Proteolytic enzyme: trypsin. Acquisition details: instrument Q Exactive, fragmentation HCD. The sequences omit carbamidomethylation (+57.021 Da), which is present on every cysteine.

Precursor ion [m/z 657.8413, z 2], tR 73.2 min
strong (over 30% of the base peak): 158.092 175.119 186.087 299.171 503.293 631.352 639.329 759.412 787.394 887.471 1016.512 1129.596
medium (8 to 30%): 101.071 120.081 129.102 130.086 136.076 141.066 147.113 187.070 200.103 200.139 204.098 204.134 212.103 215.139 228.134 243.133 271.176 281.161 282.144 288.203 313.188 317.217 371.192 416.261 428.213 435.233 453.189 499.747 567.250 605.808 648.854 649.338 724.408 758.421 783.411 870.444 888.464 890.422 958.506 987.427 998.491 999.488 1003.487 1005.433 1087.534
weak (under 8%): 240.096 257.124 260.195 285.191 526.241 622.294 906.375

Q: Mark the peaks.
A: y1 175.119 | y2 288.203 | y3 416.261 | y4 503.293 | y5 631.352 | y6 759.412 | y7 887.471 | y8 1016.512 | y9 1129.596 | b2 186.087 | b3 299.171 | b4 428.213 | y7-NH3 870.444 | y7-H2O²⁺ 435.233 | y8-NH3 999.488 | b3-H2O 281.161 | b3-NH3 282.144 | a2 158.092 | a3 271.176 | internal-LE-CO 215.139 | internal-LE 243.133 | internal-QQ 257.124 | internal-LEQ 371.192 | Q immonium 101.071

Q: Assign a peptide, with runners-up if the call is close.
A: NALEQQQSQLR
Assignment confidence: almost certain, 99%
Other candidates: nothing close

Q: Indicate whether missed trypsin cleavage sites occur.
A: The peptide contains none.

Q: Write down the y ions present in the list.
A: y1, y2, y3, y4, y5, y6, y7, y8 and y9.